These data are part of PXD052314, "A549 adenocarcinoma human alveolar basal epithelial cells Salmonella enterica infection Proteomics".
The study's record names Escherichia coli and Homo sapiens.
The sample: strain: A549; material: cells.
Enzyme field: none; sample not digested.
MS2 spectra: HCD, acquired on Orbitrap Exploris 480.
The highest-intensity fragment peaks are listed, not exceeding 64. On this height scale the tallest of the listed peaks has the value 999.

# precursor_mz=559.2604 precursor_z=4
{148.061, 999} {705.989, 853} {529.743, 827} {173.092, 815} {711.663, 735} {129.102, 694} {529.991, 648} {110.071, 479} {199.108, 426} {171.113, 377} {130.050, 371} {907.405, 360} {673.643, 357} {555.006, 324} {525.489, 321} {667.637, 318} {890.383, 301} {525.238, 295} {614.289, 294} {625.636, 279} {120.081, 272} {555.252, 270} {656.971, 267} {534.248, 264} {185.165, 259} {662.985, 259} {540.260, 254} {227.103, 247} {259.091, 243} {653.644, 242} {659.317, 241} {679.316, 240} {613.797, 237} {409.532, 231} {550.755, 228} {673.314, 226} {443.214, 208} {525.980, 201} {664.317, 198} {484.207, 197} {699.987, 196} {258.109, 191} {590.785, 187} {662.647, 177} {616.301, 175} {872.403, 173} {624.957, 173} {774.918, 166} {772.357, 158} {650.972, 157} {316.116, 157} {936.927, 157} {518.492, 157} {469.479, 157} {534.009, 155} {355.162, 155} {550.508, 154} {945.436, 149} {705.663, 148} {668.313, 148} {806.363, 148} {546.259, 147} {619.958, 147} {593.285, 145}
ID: TPEQEKDKSHFTDKETGQE
Probability: 90%
Could also be: none found
Modified residues: none
Calculated mass: 2233.0135 Da
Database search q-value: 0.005
Species: Homo sapiens
Observed mass: 2233.012 Da
Order not fixed by the main ion series: E3-H10, K14-G17
Peak assignments: 148.061 is y1, 806.363 is y7, 907.405 is y8, 679.316 is y17³⁺, 711.663 is y18³⁺, 199.108 is b2, 590.785 is b10²⁺, 664.317 is b11²⁺, 443.214 is b11³⁺, 772.357 is b13²⁺, 653.644 is b17³⁺, 130.050 is y1-H2O, 258.109 is y2-H2O, 259.091 is y2-NH3, 316.116 is y3-NH3, 673.314 is y6-H2O, 890.383 is y8-NH3, 945.436 is y16-NH3²⁺, 171.113 is a2, 555.006 is parent-NH3⁴⁺, 355.162 is internal PEQ, 484.207 is internal PEQE, 110.071 is Imm-H, 120.081 is Imm-F, 555.252 is parent-NH3⁴⁺ M+1